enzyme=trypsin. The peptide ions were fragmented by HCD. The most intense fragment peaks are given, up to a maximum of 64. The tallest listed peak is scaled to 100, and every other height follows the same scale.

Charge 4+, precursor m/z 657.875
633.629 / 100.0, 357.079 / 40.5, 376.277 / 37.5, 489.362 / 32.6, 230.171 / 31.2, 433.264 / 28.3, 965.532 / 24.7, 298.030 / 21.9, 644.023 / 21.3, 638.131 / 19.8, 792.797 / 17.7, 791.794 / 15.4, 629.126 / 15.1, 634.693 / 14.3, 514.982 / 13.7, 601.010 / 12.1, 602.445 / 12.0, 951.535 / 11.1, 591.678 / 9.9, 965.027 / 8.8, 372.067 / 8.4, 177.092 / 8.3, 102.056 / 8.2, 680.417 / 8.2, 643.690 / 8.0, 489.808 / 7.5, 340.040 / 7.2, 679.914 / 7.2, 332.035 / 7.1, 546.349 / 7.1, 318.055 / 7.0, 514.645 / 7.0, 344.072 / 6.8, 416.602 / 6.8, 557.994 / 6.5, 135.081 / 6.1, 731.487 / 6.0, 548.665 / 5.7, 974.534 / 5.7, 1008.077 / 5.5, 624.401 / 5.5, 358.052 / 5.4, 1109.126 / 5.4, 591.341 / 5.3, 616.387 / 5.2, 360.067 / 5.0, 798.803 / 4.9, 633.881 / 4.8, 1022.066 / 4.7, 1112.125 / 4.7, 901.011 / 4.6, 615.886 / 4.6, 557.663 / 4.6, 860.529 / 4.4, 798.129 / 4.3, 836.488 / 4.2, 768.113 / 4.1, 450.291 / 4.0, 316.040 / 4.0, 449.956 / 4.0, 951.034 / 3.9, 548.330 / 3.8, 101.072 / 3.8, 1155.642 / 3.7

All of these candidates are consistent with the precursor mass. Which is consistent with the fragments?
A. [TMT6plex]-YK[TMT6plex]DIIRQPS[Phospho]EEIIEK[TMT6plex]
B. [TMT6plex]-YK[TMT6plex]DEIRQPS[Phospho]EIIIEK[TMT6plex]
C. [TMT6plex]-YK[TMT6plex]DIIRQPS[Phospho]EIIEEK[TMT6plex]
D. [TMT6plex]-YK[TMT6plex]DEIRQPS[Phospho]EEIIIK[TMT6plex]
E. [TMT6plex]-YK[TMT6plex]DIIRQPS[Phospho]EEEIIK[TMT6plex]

E, i.e. [TMT6plex]-YK[TMT6plex]DIIRQPS[Phospho]EEEIIK[TMT6plex]. b and y ions that find a matching peak: 8 for A, 3 for B, 7 for C, 4 for D and 10 for E.

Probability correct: 99%
Peak assignments: 101.072 (imm. Q) | 102.056 (imm. E) | 230.171 (whole tag) | 376.277 (y1+) | 416.602 (b6+++) | 433.264 (b3++) | 489.362 (y2+) | 489.808 (b4++) | 546.349 (b5++) | 602.445 (y3+) | 615.886 (b6-NH3++) | 616.387 (b6-NH3++ iso1) | 624.401 (b6++) | 679.914 (b7-NH3++) | 680.417 (b7-NH3++ iso1) | 731.487 (y4+) | 860.529 (y5+) | 965.027 (b12-H3PO4++) | 1155.642 (y8-H3PO4+)